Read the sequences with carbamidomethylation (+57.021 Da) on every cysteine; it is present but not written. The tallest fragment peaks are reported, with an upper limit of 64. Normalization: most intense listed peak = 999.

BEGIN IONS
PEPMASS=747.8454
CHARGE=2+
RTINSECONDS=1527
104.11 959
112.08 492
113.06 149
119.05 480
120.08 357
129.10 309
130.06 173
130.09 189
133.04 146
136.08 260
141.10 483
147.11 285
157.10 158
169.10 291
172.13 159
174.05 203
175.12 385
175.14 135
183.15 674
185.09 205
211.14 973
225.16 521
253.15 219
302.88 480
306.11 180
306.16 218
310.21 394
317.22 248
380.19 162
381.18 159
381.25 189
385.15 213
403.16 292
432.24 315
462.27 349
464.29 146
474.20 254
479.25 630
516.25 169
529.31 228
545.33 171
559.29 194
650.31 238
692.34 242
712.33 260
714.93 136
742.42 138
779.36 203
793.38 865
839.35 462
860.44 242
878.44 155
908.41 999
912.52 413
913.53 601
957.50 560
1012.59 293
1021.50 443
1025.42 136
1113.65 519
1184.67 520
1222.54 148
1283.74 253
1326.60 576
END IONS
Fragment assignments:
175.12 y1 +R
306.16 y2 +M
692.34 y6
793.38 y7 +T
908.41 y8 +D
1021.50 y9 +I
1326.60 y11 +SW(diox)
712.33 y12(2+) +P
169.10 b2 +AP
474.20 b4 +SW(diox)
1222.54 y10-NH3
141.10 a2
385.15 internal PSW(diox)-H2O
403.16 internal PSW(diox)
516.25 internal PSW(diox)I
Leading candidate: APSW(diox)IDTGLSEMR (0.90)
Modifications: dioxidation on W4; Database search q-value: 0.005; Neutral mass: 1493.676 Da

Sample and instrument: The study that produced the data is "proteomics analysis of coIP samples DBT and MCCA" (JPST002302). Sample organism: Mus musculus. Sample details: treatment: anti-DBT antibody pull-down. Proteins were proteolysed with trypsin. Fragment spectra were generated by HCD and measured on Q Exactive.